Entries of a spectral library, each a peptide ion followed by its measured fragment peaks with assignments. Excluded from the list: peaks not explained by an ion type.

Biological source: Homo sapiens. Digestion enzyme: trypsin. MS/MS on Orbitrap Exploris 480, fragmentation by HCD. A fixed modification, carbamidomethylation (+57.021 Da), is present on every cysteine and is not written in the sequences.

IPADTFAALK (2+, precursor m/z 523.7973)
120.081,100.0 <Imm-F>
467.256,43.8 <y9^2>
836.451,21.8 <y8>
765.415,15.5 <y7>
933.508,14.5 <y9>
147.113,8.8 <y1>
129.102,5.5 <y1-18>
183.150,5.1 <a2>
211.145,4.6 <b2>
130.086,3.2 <y1-17>
260.198,3.1 <y2>
650.383,2.9 <y6>
284.125,2.3 <internal PAD>
480.245,2.1 <b5-18>
787.398,2.0 <b8>
Certainty: high, 99%

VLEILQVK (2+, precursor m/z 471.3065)
729.452,100.0 <y6>
185.165,80.9 <a2>
101.071,22.3 <Imm-Q>
421.772,20.4 <y7^2>
147.113,15.6 <y1>
129.102,15.4 <y1-18>
244.166,14.9 <y4^2>
213.161,13.1 <b2>
711.436,13.1 <y6-18>
130.086,9.7 <y1-17>
487.321,6.9 <y4>
795.503,6.4 <b7>
365.230,4.8 <y6^2>
696.430,4.1 <b6>
374.241,3.1 <y3>
102.055,3.1 <Imm-E>
356.216,3.1 <internal LEI>
Certainty: high, 99%

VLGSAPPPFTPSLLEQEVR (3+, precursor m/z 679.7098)
1070.586,100.0 <y9>
660.331,54.5 <y5>
185.165,53.7 <a2>
773.418,52.8 <y6>
535.796,39.8 <y9^2>
805.435,38.8 <y14^2>
973.532,30.2 <y8>
756.908,29.8 <y13^2>
213.161,27.0 <b2>
886.498,24.5 <y7>
175.119,22.8 <y1>
540.284,21.8 <internal PPPFT>
531.291,20.2 <y4>
796.930,18.9 <y14-18^2 13C>
439.236,18.9 <internal PPPF>
967.526,18.9 <b10>
185.093,16.4 <internal PS>
274.189,15.3 <y2>
796.432,15.2 <y14-18^2>
221.128,14.4 <internal FT-28>
1171.633,14.1 <y10>
1415.752,13.2 <y12>
428.254,12.7 <b5>
249.125,12.4 <internal FT>
525.305,12.4 <b6>
747.900,10.9 <y13-18^2>
201.124,10.1 <internal SL>
949.506,9.9 <b10-18>
167.082,9.6 <internal PS-18>
Certainty: fairly high, 90%

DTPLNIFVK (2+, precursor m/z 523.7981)
189.087,100.0 <a2>
147.113,43.7 <y1>
217.082,33.7 <b2>
620.379,31.7 <y5>
120.081,31.4 <Imm-F>
415.761,29.9 <y7^2>
830.514,25.8 <y7>
325.188,24.0 <internal PLN>
129.102,23.5 <y1-18>
733.463,20.2 <y6>
130.087,16.7 <y1-17>
393.249,15.4 <y3>
438.271,14.7 <internal PLNI>
246.182,13.4 <y2>
585.340,11.4 <internal PLNIF>
375.203,6.4 <internal NIF>
506.333,4.4 <y4>
Certainty: high, 99%

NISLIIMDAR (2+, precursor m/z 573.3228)
918.509,100.0 <y8>
200.140,89.9 <a2>
718.393,36.8 <y6>
246.157,29.5 <y2>
228.135,28.3 <b2>
605.308,27.0 <y5>
831.478,24.1 <y7>
297.157,15.8 <b3-18>
492.224,9.0 <y4>
183.113,8.9 <internal IS-18>
175.119,7.1 <y1>
410.240,6.9 <b4-18>
315.168,6.3 <b3>
199.181,6.3 <internal LI-28>
201.123,6.0 <internal IS>
173.129,5.9 <internal IS-28>
296.197,5.8 <internal ISL-18>
314.208,4.4 <internal ISL>
1031.593,4.0 <y9>
227.176,4.0 <internal LI>
361.183,3.1 <y3>
516.306,2.5 <y9^2>
211.108,2.5 <b2-17>
Certainty: high, 99%